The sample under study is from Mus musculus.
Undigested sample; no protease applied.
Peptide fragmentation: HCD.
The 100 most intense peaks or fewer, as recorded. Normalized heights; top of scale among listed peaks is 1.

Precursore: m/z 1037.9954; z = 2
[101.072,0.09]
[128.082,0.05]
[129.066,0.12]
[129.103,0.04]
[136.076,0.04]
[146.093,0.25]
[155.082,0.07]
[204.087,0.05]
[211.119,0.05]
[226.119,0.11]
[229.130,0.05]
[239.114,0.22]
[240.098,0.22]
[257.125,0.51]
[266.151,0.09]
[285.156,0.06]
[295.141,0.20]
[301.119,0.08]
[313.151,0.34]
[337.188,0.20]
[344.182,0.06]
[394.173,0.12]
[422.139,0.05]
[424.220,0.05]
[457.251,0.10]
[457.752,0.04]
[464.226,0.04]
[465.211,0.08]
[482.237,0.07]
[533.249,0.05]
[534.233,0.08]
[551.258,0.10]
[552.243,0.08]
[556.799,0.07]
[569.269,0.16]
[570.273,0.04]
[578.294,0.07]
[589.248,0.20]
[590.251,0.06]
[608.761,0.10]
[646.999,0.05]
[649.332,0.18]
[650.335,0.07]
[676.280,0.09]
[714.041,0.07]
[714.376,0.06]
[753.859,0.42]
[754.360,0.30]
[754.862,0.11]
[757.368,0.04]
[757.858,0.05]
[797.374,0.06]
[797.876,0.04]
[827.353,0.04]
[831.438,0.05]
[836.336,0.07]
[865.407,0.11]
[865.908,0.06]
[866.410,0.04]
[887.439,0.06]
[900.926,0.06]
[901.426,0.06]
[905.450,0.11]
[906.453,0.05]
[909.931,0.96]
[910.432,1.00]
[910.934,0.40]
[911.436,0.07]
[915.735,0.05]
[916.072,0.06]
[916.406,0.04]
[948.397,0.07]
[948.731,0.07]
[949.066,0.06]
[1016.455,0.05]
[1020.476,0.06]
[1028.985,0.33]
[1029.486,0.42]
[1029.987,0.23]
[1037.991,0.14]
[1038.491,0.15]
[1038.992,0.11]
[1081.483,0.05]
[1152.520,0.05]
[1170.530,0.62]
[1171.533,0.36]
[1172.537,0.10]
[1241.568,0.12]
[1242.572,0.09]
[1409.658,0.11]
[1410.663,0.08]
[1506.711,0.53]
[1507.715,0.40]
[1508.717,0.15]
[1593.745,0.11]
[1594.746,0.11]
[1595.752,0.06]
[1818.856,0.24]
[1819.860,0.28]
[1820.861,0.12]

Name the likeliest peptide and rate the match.
QQPGASPPAAPGPKDSPGETDA
Match probability: 99%
Other contenders: none in contention

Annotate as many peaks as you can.
101.072 = a(1), 129.066 = internal GA, 155.082 = internal PG, 226.119 = internal QP, 229.130 = a(2), 239.114 = b(2)-H2O, 240.098 = b(2)-NH3, 257.125 = b(2), 266.151 = internal PPA, 313.151 = internal PGAS, 337.188 = internal PPAA, 394.173 = b(4)-NH3, 464.226 = b(5)-H2O, 465.211 = b(5)-NH3, 482.237 = b(5), 551.258 = b(6)-H2O, 552.243 = b(6)-NH3, 569.269 = b(6), 570.273 = b(6) iso1, 589.248 = y(6), 590.251 = y(6) iso1, 676.280 = y(7), 753.859 = y(16)++, 754.360 = y(16)++ iso1, 754.862 = y(16)++ iso2, 797.374 = y(17)++, 797.876 = y(17)++ iso1, 887.439 = b(10)-H2O, 900.926 = y(20)-H2O++, 901.426 = y(20)-H2O++ iso1, 905.450 = b(10), 906.453 = b(10) iso1, 909.931 = y(20)++, 910.432 = y(20)++ iso1, 910.934 = y(20)++ iso2, 911.436 = y(20)++ iso3, 1016.455 = y(10), 1028.985 = precursor-H2O++, 1029.486 = precursor-H2O++ iso1, 1029.987 = precursor-H2O++ iso2, 1037.991 = precursor++, 1038.491 = precursor++ iso1, 1038.992 = precursor++ iso2, 1152.520 = y(12)-H2O, 1170.530 = y(12), 1171.533 = y(12) iso1, 1172.537 = y(12) iso2, 1241.568 = y(13), 1242.572 = y(13) iso1, 1409.658 = y(15), 1410.663 = y(15) iso1, 1506.711 = y(16), 1507.715 = y(16) iso1, 1508.717 = y(16) iso2, 1593.745 = y(17), 1594.746 = y(17) iso1, 1595.752 = y(17) iso2, 1818.856 = y(20), 1819.860 = y(20) iso1, 1820.861 = y(20) iso2